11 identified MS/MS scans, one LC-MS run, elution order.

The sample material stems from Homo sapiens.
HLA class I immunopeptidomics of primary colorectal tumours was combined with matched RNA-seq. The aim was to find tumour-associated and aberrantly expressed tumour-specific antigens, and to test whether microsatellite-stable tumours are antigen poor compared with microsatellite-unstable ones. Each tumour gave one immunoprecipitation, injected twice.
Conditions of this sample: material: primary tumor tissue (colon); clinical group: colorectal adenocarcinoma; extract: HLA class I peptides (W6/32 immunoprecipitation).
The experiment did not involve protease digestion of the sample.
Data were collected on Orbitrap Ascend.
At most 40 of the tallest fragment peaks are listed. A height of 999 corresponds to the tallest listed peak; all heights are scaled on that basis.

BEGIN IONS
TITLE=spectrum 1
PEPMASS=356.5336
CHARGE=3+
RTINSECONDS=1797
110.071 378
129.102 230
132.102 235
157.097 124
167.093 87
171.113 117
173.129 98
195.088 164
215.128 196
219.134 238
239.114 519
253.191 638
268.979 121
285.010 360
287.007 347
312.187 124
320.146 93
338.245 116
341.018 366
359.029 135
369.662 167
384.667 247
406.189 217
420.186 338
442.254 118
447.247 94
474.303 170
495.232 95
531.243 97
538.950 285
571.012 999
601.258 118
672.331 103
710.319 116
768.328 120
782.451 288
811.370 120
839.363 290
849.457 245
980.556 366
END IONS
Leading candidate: SPTHQAKVSL, almost certain
PTMs: none
Calculated monoisotopic mass: 1066.5771 Da
Explained intensity: 21%
Backbone bonds with an ion: 5 of 9
Observed mass: 1066.579 Da
Residues the ladder does not order: H4-V8
Fragment ions: imm H (110.071) | y1 (132.102) | a2 (157.097) | y2 (219.134) | y8²⁺ (442.254) | y7 (782.451) | b8 (849.457) | y9 (980.556)

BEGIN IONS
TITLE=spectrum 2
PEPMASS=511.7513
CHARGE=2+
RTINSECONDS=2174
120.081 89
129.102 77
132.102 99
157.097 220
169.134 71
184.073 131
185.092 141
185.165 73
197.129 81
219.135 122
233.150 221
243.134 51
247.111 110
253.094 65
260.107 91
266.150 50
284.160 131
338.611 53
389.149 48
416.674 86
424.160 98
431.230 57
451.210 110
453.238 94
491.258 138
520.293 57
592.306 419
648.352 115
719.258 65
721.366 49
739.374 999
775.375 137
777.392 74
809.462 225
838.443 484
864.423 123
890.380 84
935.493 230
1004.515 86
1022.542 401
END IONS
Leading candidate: ASSEQMRTL, highly likely
PTMs: none
Calculated monoisotopic mass: 1021.4862 Da
Explained intensity: 11%
Backbone bonds with an ion: 6 of 8
Observed mass: 1021.488 Da
Residues the ladder does not order: A1-S2, M6-R7
Fragment ions: y1 (132.102) | y2 (233.150) | y4 (520.293) | y5 (648.352) | y6 (777.392) | y7 (864.423)

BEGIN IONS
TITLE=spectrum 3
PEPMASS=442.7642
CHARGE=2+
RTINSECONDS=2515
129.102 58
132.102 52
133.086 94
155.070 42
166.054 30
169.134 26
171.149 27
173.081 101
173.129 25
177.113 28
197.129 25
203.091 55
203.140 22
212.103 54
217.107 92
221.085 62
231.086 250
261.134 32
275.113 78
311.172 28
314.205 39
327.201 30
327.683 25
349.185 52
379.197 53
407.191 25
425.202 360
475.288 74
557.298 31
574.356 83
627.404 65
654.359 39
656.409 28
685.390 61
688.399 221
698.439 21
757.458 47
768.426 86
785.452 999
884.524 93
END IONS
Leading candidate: VPNVKSGAL, almost certain
PTMs: none
Calculated monoisotopic mass: 883.5127 Da
Explained intensity: 49%
Backbone bonds with an ion: 6 of 8
Observed mass: 883.514 Da
Residues the ladder does not order: K5-G7
Fragment ions: y1 (132.102) | a2 (169.134) | b2 (197.129) | y2 (203.140) | PN internal (212.103) | b3 (311.172) | y5 (475.288) | y6 (574.356) | y7 (688.399) | y8-NH3 (768.426) | y8 (785.452) | p (884.524)

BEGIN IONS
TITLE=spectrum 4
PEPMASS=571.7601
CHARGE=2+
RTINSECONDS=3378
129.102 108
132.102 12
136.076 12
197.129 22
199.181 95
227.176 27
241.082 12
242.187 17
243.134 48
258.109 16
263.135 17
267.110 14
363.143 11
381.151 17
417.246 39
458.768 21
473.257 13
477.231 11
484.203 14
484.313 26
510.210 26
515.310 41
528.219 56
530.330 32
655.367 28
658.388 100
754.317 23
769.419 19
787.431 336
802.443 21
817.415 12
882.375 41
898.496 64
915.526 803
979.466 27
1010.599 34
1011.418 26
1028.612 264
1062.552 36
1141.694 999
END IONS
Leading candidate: EHNFPEQEI, highly likely
PTMs: none
Calculated monoisotopic mass: 1141.5040 Da
Explained intensity: 8%
Backbone bonds with an ion: 6 of 8
Observed mass: 1141.506 Da
Residues the ladder does not order: E1-H2, P5-E6
Fragment ions: y1 (132.102) | y2-H2O (243.134) | b2 (267.110) | b3-H2O (363.143) | b3 (381.151) | b4-H2O (510.210) | b4 (528.219) | b6 (754.317) | b7 (882.375) | b8 (1011.418)
Further peaks fit a co-eluting peptide: ILKEQIREL (2+), giving b2 (227.176) | y3 (417.246) | b4 (484.313) | y4 (530.330) | y5 (658.388) | y6 (787.431) | y7 (915.526) | b8 (1010.599) | y8 (1028.612)

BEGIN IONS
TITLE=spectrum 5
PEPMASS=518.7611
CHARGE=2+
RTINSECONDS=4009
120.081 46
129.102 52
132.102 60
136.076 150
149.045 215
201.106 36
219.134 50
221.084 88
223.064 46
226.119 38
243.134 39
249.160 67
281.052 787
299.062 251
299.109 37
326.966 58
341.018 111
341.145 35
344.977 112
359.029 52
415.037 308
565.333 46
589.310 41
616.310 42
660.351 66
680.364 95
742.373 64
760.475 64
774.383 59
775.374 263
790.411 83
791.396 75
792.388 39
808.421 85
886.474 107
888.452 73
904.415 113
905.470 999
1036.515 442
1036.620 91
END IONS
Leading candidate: MPQDFKASL, almost certain
PTMs: none
Calculated monoisotopic mass: 1035.5059 Da
Explained intensity: 40%
Backbone bonds with an ion: 6 of 8
Observed mass: 1035.508 Da
Residues the ladder does not order: F5-A7
Fragment ions: imm F (120.081) | y1 (132.102) | a2 (201.106) | y2 (219.134) | PQD internal (341.145) | y5 (565.333) | PQDFK internal (616.310) | y6 (680.364) | y7-H2O (790.411) | y7-NH3 (791.396) | y7 (808.421) | y8-NH3 (888.452) | y8 (905.470) | p (1036.515)

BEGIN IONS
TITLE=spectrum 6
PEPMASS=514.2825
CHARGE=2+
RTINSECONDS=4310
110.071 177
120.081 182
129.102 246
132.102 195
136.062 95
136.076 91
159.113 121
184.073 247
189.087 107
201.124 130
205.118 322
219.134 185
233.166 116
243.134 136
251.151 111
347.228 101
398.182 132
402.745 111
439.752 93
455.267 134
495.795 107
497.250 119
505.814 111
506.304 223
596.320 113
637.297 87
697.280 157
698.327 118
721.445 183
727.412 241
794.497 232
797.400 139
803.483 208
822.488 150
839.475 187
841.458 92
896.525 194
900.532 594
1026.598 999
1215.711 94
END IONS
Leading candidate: VSNPYHVVI, almost certain
PTMs: none
Calculated monoisotopic mass: 1026.5498 Da
Explained intensity: 16%
Backbone bonds with an ion: 5 of 8
Observed mass: 1026.550 Da
Residues the ladder does not order: V1-S2, P4-H6
Fragment ions: imm H (110.071) | y1 (132.102) | imm Y (136.076) | a2 (159.113) | b6 (698.327) | y6 (727.412) | b7 (797.400) | y7 (841.458)

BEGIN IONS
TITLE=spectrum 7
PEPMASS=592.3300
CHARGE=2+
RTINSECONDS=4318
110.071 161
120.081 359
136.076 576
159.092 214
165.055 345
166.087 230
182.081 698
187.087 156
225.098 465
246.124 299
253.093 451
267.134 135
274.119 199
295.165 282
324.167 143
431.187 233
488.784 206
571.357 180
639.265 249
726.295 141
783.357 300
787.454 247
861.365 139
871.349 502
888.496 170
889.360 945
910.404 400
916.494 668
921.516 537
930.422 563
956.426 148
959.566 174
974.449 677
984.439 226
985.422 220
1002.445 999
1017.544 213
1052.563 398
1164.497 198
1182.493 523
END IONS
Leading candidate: SHVKVLQEML, highly likely
PTMs: none
Calculated monoisotopic mass: 1182.6431 Da
Explained intensity: 13%
Backbone bonds with an ion: 4 of 9
Observed mass: 1182.645 Da
Residues the ladder does not order: S1-H2, K4-E8
Fragment ions: imm H (110.071) | b2 (225.098) | b3 (324.167) | b8 (921.516) | y8 (959.566) | b9 (1052.563)
Further peaks fit a co-eluting peptide: SWNNHSYLY (2+), giving y1 (182.081) | b2 (274.119) | y2 (295.165) | b5 (639.265) | b6 (726.295) | b7 (889.360) | y7 (910.404) | b8 (1002.445)

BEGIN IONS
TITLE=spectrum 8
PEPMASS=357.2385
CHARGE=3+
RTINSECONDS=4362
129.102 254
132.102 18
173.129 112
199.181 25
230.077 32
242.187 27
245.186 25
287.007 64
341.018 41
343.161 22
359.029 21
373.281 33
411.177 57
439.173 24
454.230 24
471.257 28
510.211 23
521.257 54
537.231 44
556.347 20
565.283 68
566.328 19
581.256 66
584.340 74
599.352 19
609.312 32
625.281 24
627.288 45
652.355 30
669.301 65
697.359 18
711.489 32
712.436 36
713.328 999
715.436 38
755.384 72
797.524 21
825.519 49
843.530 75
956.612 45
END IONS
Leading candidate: ILKDNIKLL, highly likely
PTMs: none
Calculated monoisotopic mass: 1068.6907 Da
Explained intensity: 16%
Backbone bonds with an ion: 7 of 8
Observed mass: 1068.694 Da
Residues the ladder does not order: D4-N5
Fragment ions: y1 (132.102) | a2 (199.181) | y2 (245.186) | y3 (373.281) | a5 (556.347) | b5-H2O (566.328) | b5 (584.340) | y6 (715.436) | a7 (797.524) | b7 (825.519) | y7 (843.530) | y8 (956.612)

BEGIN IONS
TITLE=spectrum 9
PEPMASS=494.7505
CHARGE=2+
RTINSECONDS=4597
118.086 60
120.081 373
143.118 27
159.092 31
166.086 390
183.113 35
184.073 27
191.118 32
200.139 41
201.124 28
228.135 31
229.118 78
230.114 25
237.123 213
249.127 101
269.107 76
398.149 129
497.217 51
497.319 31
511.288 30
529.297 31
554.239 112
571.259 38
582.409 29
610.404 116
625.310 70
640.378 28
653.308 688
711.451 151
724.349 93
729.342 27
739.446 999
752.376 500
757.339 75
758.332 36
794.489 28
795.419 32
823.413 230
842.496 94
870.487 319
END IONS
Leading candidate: MHEVGVVAF, almost certain
PTMs: none
Calculated monoisotopic mass: 987.4848 Da
Explained intensity: 54%
Backbone bonds with an ion: 7 of 8
Observed mass: 987.486 Da
Residues the ladder does not order: M1-H2
Fragment ions: imm F (120.081) | y1 (166.086) | EV-CO internal (201.124) | EV internal (229.118) | y2 (237.123) | b2 (269.107) | b3 (398.149) | b4 (497.217) | b5 (554.239) | a6 (625.310) | b6 (653.308) | b7 (752.376) | a8 (795.419) | b8 (823.413)
Further peaks fit a co-eluting peptide: VLRGALEMV (2+), giving y1 (118.086) | y2 (249.127) | b5 (497.319) | b6 (610.404) | b7 (739.446) | b8 (870.487)

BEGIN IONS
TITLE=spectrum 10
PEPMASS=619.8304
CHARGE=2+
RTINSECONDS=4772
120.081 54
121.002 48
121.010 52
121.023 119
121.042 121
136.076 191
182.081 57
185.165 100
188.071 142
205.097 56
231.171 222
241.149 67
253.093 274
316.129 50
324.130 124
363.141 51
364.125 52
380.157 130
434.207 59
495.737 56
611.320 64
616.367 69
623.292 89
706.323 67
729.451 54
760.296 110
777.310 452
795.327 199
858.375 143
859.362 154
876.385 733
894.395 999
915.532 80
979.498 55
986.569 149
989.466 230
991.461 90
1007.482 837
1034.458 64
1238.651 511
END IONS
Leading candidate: DHAWIKVEQL, highly likely
PTMs: none
Calculated monoisotopic mass: 1237.6455 Da
Explained intensity: 20%
Backbone bonds with an ion: 5 of 9
Observed mass: 1237.646 Da
Residues the ladder does not order: D1-H2, K6-E8, Q9-L10
Fragment ions: b2 (253.093) | b3 (324.130) | p-NH3²⁺ (611.320) | y5 (616.367) | b5 (623.292) | y6 (729.451) | y7 (915.532) | b8 (979.498) | y8 (986.569) | p (1238.651)

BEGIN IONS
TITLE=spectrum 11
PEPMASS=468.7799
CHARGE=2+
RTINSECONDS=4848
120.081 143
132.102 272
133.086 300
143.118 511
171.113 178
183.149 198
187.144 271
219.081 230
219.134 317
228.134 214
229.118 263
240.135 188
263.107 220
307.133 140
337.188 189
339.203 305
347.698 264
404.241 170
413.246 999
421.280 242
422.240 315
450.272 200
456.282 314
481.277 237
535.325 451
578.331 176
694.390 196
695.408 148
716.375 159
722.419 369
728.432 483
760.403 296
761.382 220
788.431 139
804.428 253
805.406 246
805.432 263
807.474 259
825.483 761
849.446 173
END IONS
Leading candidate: GLAPAAPLQV, highly likely
PTMs: none
Calculated monoisotopic mass: 935.5440 Da
Explained intensity: 21%
Backbone bonds with an ion: 5 of 9
Observed mass: 935.545 Da
Residues the ladder does not order: G1-L2, L8-V10
Fragment ions: a2 (143.118) | b2 (171.113) | y2-H2O (228.134) | y2-NH3 (229.118) | b4 (339.203) | y4 (456.282) | b6 (481.277) | b7 (578.331) | y7 (695.408)